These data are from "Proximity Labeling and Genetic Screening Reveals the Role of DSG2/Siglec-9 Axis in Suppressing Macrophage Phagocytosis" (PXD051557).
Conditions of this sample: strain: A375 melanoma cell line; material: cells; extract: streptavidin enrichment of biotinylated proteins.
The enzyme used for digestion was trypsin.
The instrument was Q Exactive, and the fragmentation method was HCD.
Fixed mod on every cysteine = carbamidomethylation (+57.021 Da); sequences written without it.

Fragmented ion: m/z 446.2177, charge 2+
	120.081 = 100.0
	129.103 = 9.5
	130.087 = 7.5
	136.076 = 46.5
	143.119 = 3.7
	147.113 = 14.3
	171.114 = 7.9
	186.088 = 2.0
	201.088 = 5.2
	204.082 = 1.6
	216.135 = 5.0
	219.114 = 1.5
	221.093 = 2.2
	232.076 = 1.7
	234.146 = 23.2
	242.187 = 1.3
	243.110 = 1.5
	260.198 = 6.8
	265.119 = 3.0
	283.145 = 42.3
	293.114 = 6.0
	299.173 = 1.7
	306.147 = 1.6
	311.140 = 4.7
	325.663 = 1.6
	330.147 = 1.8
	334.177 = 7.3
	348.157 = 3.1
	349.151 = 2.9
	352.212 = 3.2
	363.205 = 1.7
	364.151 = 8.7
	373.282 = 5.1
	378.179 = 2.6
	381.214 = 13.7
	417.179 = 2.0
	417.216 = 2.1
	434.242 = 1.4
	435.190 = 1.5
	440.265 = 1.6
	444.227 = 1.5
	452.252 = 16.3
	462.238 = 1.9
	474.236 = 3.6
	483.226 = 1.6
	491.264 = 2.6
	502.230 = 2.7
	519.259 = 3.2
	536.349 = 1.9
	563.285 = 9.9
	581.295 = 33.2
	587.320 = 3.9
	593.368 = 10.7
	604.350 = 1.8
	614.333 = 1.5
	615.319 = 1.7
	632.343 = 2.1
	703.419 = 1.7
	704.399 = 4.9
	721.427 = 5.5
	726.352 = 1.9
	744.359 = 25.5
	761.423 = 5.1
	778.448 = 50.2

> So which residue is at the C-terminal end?
K, lysine.

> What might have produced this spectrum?
1. FYEAFSK, probability 0.99

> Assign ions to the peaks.
120.081 = imm. F, 129.103 = y1-H2O, 130.087 = y1-NH3, 136.076 = imm. Y, 147.113 = y1, 201.088 = int(EA), 216.135 = y2-H2O, 219.114 = int(AF), 234.146 = y2, 265.119 = int(YE-CO), 283.145 = a2, 293.114 = int(YE), 306.147 = int(AFS), 311.140 = b2, 330.147 = int(EAF-H2O), 348.157 = int(EAF), 363.205 = y3-H2O, 364.151 = int(YEA), 381.214 = y3, 434.242 = y4-H2O, 435.190 = int(EAFS), 452.252 = y4, 563.285 = y5-H2O, 581.295 = y5, 726.352 = y6-H2O, 744.359 = y6

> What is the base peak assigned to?
m/z 120.081 corresponds to imm. F, i.e. the immonium ion of phenylalanine.

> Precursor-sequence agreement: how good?
Error +3.8 ppm vs. calculated m/z 446.2160.

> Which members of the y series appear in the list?
y1, y2, y3, y4, y5 and y6.